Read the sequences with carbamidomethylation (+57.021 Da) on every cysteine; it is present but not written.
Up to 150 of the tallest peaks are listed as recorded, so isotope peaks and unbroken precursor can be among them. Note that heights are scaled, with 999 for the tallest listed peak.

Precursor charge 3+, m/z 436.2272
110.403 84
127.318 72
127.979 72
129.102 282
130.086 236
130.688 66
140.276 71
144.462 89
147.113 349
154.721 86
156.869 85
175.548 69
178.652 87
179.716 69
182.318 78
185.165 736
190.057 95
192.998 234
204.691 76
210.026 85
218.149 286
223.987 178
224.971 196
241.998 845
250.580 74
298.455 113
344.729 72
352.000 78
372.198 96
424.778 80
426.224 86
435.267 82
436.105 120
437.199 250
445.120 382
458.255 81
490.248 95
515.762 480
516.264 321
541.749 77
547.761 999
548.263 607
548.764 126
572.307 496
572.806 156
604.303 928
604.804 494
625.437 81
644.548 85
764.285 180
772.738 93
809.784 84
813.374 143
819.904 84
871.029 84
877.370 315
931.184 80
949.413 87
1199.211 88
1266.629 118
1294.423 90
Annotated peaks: 147.11 [y1+ +K], 218.15 [y2+ +A], 490.25 [y8++], 547.76 [y9++ +D], 604.30 [y10++ +I], 129.10 [y1-H2O+], 130.09 [y1-NH3+], 458.26 [y8-CH4SO++], 515.76 [y9-CH4SO++], 572.31 [y10-CH4SO++], 185.17 [a2+], 516.26 [y9-CH4SO++ isotope], 548.26 [y9++ isotope], 548.76 [y9++ 2nd isotope], 572.81 [y10-CH4SO++ isotope], 604.80 [y10++ isotope]
Likeliest peptide: VIDEM[Oxidation]RSELAK
Estimated confidence: 99%
Calculated mass: 1305.6599 Da
Share of listed intensity explained: 54%
Cleavages seen: 5 of 10
Protein match: Ribulose-phosphate 3-epimerase (rpe, P0AG09)
Protein positions: 211-221

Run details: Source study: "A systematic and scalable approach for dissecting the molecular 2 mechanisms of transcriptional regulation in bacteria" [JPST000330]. Material from Escherichia coli was analysed. Cleaved with trypsin. MS instrument: LTQ Orbitrap Elite | fragmentation: HCD.